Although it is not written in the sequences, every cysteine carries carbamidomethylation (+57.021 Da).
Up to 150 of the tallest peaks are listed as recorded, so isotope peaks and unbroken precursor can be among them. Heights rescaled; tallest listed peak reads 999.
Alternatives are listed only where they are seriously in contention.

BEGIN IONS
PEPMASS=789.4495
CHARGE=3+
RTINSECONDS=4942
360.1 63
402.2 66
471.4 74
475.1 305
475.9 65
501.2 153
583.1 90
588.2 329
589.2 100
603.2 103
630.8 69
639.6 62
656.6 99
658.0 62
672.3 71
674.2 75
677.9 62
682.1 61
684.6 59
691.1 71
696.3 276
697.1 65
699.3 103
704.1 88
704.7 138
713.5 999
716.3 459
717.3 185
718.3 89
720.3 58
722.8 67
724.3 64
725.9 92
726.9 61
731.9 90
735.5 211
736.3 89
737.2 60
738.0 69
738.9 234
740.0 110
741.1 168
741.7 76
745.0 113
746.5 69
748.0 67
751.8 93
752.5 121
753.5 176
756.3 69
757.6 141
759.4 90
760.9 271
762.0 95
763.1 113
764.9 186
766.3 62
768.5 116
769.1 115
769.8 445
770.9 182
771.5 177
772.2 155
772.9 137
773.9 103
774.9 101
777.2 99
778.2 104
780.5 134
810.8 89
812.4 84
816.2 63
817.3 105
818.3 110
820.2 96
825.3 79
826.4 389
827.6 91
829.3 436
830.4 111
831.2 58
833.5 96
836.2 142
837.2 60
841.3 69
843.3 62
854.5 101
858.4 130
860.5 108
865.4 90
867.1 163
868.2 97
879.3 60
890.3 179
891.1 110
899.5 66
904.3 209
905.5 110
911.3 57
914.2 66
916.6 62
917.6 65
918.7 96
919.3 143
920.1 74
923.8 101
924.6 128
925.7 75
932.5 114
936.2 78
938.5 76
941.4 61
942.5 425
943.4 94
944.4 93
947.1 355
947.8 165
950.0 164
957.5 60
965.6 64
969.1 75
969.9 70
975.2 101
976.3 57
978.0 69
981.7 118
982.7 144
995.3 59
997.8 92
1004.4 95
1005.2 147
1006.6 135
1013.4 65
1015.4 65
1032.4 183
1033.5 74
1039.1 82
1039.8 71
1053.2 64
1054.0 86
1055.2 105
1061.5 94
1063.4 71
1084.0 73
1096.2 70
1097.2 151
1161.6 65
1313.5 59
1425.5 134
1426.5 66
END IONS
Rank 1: SVATLLMHMLQ[+0.9840]VDPLKRATIK (55%); or SVATLLMHMLQVDPLKR[+0.9840]ATIK (15%)
These differ only in where the modification sits.
Observed mass: 2365.327 Da
Fragment annotation for the leading candidate:
588.2 y5
589.2 y5 13C
716.3 y6 or b7
769.8 b14^2
826.4 y14^2 or b15^2
829.3 y7
830.4 y7 13C
947.8 y16^2
1004.4 y17^2
1054.0 b19^2
1055.2 y18^2

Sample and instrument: Digest: trypsin. Fragmentation by CID. Fragment m/z values are accurate only to about 0.5.